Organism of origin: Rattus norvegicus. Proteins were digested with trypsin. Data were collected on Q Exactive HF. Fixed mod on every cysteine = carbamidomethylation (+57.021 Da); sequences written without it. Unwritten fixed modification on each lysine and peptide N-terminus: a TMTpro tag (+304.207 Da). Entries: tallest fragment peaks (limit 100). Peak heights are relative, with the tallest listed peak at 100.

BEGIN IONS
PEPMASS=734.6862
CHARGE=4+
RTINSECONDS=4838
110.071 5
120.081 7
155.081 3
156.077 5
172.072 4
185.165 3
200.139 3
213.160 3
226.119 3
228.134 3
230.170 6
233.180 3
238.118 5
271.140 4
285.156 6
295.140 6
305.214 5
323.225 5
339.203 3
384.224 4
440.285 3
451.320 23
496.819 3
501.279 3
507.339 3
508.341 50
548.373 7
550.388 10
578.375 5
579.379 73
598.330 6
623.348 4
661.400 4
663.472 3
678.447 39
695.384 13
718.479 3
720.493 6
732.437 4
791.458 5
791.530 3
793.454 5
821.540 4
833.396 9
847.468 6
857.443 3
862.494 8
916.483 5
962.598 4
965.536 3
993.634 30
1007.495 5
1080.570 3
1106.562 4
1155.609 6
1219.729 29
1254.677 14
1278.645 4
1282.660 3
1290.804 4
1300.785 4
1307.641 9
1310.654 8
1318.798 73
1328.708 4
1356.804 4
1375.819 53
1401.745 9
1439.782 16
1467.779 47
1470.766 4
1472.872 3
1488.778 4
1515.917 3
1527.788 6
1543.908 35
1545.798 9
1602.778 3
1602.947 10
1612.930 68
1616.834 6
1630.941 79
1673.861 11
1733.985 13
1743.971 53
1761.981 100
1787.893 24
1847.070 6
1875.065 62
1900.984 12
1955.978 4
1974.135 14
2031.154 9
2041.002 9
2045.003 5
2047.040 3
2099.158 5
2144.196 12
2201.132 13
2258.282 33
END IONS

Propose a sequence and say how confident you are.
{"QKQPEVGPASMIVGNLVAGK": "99%"}

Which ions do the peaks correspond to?
mz,ion
1761.981,b11
1630.941,b10
579.379,y3
1318.798,b6
1612.930,b10-H2O
1875.065,b12
1375.819,b7
1743.971,b11-H2O
508.341,y2
678.447,y4
1543.908,b9
2258.282,b16
993.634,b3
1219.729,b5
451.320,y1
1974.135,b13
1733.985,a11
1602.947,a10
2031.154,b14
285.156,int. GNL
1847.070,a12
305.214,intact tag
1290.804,a6
384.224,int. IVGN
962.598,y7
271.140,int. VGN
1300.785,b6-H2O
172.072,int. GN
732.437,y12^2
1515.917,a9
185.165,int. IV-CO
226.119,int. QP
1472.872,b8
200.139,int. NL-CO
155.081,int. GP
228.134,int. NL
791.530,y5
213.160,int. IV

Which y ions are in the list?
y1, y2, y3, y4, y5, y7 and y12.